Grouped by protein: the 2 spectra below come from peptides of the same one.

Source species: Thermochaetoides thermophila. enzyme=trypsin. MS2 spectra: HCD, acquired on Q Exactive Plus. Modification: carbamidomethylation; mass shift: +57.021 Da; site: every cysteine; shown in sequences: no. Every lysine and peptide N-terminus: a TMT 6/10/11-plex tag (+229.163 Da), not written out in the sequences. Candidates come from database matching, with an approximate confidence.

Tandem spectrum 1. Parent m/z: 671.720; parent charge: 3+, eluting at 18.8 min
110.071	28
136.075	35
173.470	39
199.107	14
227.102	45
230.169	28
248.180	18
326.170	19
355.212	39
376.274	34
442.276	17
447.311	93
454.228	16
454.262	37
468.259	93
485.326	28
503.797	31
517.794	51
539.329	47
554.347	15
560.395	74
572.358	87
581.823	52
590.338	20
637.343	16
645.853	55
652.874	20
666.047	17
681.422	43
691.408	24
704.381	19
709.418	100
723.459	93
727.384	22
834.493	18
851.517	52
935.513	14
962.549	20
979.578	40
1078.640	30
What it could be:
1. AALSHPEVQQYIAK (confidence 0.99)
Ions assigned: imm(H) (110.07) | imm(Y) (136.08) | internal PE-CO (199.11) | internal PE (227.10) | tag ion (230.17) | internal PEV (326.17) | b5++ (355.21) | y1+ (376.27) | y2+ (447.31) | internal PEVQ (454.23) | b7++ (468.26) | b3+ (485.33) | b8++ (517.79) | b4-H2O+ (554.35) | y3+ (560.40) | b4+ (572.36) | b9++ (581.82) | b10-NH3++ (637.34) | b10++ (645.85) | y9++ (652.87) | parent-NH3+++ (666.05) | a5+ (681.42) | b5-H2O+ (691.41) | b5+ (709.42) | y4+ (723.46) | b11++ (727.38) | y5-NH3+ (834.49) | y5+ (851.52) | b7+ (935.51) | y6-NH3+ (962.55) | y6+ (979.58) | y7+ (1078.64)

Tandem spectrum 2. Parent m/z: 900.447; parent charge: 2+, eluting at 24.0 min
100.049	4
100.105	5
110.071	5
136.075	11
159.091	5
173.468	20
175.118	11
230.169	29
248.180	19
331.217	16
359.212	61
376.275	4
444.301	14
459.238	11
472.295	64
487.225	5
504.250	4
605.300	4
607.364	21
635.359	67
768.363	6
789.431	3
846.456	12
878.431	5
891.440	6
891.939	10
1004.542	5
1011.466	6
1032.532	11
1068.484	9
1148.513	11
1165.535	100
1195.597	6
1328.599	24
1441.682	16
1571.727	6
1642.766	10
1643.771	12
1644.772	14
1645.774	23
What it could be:
1. ELYPGGWYTNQSR (confidence 0.99)
Ions assigned: imm(Y) (136.08) | imm(W) (159.09) | y1+ (175.12) | tag ion (230.17) | a1+ (331.22) | b1+ (359.21) | a2+ (444.30) | b2+ (472.30) | y4-NH3+ (487.23) | y4+ (504.25) | y5+ (605.30) | a3+ (607.36) | b3+ (635.36) | y6+ (768.36) | b5+ (789.43) | b6+ (846.46) | parent-H2O++ (891.44) | parent-NH3++ (891.94) | a7+ (1004.54) | y8+ (1011.47) | b7+ (1032.53) | y9+ (1068.48) | y10-NH3+ (1148.51) | y10+ (1165.54) | b8+ (1195.60) | y11+ (1328.60) | y12+ (1441.68)

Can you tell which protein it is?
Amine oxidase (CTHT_0016800, G0S2D0, Chaetomium thermophilum).

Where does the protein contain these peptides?
AALSHPEVQQYIAK (138-151), ELYPGGWYTNQSR (597-609).

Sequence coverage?
27 of the 1164 residues, or 2%.